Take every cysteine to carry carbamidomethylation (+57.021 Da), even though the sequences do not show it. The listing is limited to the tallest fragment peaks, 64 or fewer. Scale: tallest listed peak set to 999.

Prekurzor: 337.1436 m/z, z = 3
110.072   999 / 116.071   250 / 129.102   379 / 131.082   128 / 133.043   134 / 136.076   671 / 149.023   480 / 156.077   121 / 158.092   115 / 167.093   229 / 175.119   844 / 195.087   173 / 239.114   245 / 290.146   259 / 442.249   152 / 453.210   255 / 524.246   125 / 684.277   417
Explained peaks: {"110.072": "immonium H", "133.043": "immonium C(cam)", "136.076": "immonium Y", "158.092": "y1-NH3", "175.119": "y1", "239.114": "TH internal", "290.146": "y2", "453.210": "y3", "524.246": "y4", "684.277": "y5"}
Leading candidate: STHCAYDR (confidence 99%)
Modified residues: only the fixed ones
Molecular formula: C40H60N14O15S
Calculated mass: 1008.4083 Da
Mass error: +0.6 ppm
Bond coverage: 5 of 7
Residues whose order the peaks leave open: S1-H3

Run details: The sample analysed here came from Rattus norvegicus. Sample details: method: nanoLC-MS/MS, data-dependent acquisition, label-free. Digestion of the proteins employed trypsin.